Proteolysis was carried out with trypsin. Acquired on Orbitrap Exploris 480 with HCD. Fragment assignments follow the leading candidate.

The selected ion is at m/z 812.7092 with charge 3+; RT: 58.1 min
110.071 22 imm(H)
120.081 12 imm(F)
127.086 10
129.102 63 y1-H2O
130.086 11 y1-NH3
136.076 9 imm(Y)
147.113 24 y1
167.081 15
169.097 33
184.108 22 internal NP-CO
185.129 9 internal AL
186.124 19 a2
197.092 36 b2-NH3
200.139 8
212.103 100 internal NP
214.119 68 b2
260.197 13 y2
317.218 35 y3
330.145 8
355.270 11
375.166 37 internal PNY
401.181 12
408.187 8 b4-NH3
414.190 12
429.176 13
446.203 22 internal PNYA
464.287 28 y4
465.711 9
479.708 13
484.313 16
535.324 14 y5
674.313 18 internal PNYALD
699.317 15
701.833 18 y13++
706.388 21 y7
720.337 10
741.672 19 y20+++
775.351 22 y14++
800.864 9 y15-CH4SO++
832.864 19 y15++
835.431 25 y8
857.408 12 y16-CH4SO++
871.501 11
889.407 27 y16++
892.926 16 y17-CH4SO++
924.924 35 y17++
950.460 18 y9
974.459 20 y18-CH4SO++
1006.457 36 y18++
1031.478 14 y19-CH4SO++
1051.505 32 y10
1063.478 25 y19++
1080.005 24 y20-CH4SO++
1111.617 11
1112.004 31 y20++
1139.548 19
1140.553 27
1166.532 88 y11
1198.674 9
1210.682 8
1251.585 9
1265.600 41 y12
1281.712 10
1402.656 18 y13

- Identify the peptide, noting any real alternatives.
  VNPNYALDM[Oxidation]HVDTDEGNAFGLK
Reliability: 99%
Could also be: none